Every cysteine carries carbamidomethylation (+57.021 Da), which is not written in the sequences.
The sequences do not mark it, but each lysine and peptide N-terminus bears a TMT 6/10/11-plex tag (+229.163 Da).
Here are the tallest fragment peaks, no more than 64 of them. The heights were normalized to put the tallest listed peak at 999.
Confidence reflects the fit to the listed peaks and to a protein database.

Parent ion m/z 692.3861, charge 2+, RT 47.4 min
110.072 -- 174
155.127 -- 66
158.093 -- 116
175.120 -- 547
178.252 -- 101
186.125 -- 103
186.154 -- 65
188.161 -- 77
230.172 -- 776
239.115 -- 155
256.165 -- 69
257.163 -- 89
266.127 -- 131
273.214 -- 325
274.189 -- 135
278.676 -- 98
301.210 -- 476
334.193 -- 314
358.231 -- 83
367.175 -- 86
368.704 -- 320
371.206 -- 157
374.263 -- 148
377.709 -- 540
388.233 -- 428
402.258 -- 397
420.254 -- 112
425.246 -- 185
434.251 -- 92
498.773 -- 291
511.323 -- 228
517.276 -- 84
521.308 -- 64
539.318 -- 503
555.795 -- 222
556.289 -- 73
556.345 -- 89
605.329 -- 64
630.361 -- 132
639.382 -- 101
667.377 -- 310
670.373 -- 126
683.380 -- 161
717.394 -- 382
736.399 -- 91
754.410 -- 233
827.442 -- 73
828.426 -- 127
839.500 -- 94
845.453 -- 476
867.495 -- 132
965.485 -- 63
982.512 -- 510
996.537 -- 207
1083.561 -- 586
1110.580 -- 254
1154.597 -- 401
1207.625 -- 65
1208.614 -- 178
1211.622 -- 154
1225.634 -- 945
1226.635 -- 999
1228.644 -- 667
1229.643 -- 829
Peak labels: 230.172 tag ion, 1083.561 y9+, 175.120 y1+, 377.709 b5++, 982.512 y8+, 539.318 b3+, 845.453 y7+, 301.210 b1+, 388.233 y3+, 402.258 b2+, 717.394 y6+, 273.214 a1+, 368.704 b5-H2O++, 667.377 b4+, 498.773 b7++, 1110.580 b8+, 754.410 b5+, 511.323 a3+, 555.795 b8++, 996.537 b7+, 425.246 b6-H2O++, 110.072 imm H, 683.380 parent-H2O++, 371.206 y3-NH3+, 239.115 internal TH, 374.263 a2+, 274.189 y2+, 630.361 y5+, 867.495 b6+, 266.127 internal HQ, 828.426 y7-NH3+, 158.093 y1-NH3+, 639.382 a4+, 839.500 a6+, 434.251 b6++, 736.399 b5-H2O+, 257.163 y2-NH3+, 367.175 internal THQ, 517.276 y4+, 827.442 y7-H2O+, 521.308 b3-H2O+, 605.329 b9++, 965.485 y8-NH3+
Peptide call: ATHQSLENVR
Estimated probability: 0.99
Modifications: only the fixed ones
Formula: C55[13C]4H99N18[15N]O19
Mass error: +7.7 ppm
Explained intensity: 66%
Bond coverage: 9 of 9
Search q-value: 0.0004
Protein: Endoribonuclease L-PSP (Dhaf_1323, B8G261)
Residues: 50-59
Species: Desulfitobacterium hafniense
Measured neutral mass: 1382.758 Da

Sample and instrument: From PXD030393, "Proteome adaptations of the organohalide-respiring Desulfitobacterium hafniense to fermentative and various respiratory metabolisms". Source organism: Desulfitobacterium hafniense DCB-2. Sample details: strain: DCB-2; material: cells; extract: OFF-Gel peptide fraction; fraction: 09. Cleavage enzyme: trypsin. Peptides were fragmented with HCD and the spectra were recorded on Orbitrap Fusion Lumos.